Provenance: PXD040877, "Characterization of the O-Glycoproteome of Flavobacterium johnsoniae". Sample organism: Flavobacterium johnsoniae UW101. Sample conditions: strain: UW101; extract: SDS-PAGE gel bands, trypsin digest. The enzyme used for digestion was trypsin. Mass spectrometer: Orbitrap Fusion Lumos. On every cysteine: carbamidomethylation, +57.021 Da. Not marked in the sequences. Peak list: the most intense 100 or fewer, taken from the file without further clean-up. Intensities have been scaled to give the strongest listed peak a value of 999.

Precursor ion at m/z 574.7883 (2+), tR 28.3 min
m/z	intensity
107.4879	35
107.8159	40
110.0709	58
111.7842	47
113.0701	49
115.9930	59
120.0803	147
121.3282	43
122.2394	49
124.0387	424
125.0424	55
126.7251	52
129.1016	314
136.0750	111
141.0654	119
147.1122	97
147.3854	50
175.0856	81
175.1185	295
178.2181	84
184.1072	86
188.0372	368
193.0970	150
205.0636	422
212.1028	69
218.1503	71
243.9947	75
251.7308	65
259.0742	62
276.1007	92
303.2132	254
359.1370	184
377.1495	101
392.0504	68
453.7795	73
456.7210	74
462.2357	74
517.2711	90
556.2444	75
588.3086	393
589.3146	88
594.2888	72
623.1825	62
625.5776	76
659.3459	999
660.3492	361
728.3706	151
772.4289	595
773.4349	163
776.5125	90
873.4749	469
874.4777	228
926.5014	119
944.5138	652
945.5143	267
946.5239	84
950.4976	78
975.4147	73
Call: GM[Oxidation]ATIAANLDR [0.99]
Formula: C46H81N15O17S
Intensity explained: 60%
Bonds covered: 7 of 10
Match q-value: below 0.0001
Protein: 3-hydroxybutyryl-CoA dehydrogenase (Fjoh_3448, A5FEA7)
Protein's organism: Flavobacterium johnsoniae
Precursor neutral mass: 1147.562 Da
Order not shown by the fragments: G1-M2, N8-D10
Peak assignments: 175.1185 y1, 517.2711 y4, 588.3086 y5, 659.3459 y6, 772.4289 y7, 873.4749 y8, 944.5138 y9, 205.0636 b2, 276.1007 b3, 377.1495 b4, 926.5014 y9-H2O, 141.0654 b2-CH4SO, 212.1028 b3-CH4SO, 359.1370 b4-H2O, 589.3146 y5+i, 660.3492 y6+i, 773.4349 y7+i, 874.4777 y8+i, 945.5143 y9+i, 946.5239 y9+2i